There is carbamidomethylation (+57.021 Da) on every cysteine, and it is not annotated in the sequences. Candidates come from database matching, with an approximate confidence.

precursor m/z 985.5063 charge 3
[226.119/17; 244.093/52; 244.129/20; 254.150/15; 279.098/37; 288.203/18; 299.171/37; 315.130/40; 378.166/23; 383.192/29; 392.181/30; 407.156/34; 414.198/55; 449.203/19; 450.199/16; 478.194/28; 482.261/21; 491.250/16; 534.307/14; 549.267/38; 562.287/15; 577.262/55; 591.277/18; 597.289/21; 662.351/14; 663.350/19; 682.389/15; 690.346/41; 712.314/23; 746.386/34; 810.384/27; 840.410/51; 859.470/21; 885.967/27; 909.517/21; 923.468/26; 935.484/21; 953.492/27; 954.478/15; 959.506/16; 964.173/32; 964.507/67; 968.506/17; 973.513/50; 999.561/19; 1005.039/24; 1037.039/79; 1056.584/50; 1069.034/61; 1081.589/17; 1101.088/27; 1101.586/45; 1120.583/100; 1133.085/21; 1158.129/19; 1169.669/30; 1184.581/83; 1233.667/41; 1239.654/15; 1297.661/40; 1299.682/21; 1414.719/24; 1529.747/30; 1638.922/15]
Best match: VAQDYIKPGVEVDDKIFNLM(ox)EM(ox)VIR [confident]
Mods: oxidation on M20 and oxidation on M22 | Formula: C131H212N32O41S2 | Precursor mass error: +1.4 ppm | Bond coverage: 15 of 24 | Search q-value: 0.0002 | Protein: F420-non-reducing hydrogenase subunit A (mvhA, Q50783) | Protein's organism: Methanothermobacter thermautotrophicus | Residues the ladder does not order: V1-Q3, P8-D13, M22-V23, I24-R25
Identified fragments: 254.15: int(PGV) | 288.20: y2 | 299.17: b3 | 315.13: int(AQD) | 383.19: int(PGVE) | 392.18: int(DYI) | 407.16: int(QDY) | 414.20: b4 | 478.19: int(AQDY) | 482.26: int(PGVEV) | 534.31: y4 | 549.27: a5 | 577.26: b5 | 597.29: int(PGVEVD) | 662.35: a6 | 663.35: y5 | 690.35: b6 | 746.39: y6-CH4SO | 810.38: y6 | 859.47: y7-CH4SO | 885.97: b16++ | 923.47: y7 | 959.51: b17++ | 964.17: prec-CH4SO+++ | 964.51: prec-CH4SO+++ isotope | 973.51: y8-CH4SO | 1037.04: y18-CH4SO++ | 1069.03: y18++ | 1101.09: y19-CH4SO++ | 1101.59: y19-CH4SO++ isotope | 1120.58: y9-CH4SO | 1133.09: y19++ | 1184.58: y9 | 1233.67: y10-CH4SO | 1297.66: y10 | 1414.72: b13 | 1529.75: b14

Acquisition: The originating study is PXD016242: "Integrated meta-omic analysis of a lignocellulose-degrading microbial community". Sample details: organism: SEM1b microbial consortium (Ruminiclostridium thermocellum, Coprothermobacter proteolyticus, Methanothermobacter thermautotrophicus and others); material: cells from culture; medium: spruce cellulose medium; time: 23 h. The peptides result from digestion with trypsin. The spectra come from Q Exactive, and fragmentation was by HCD.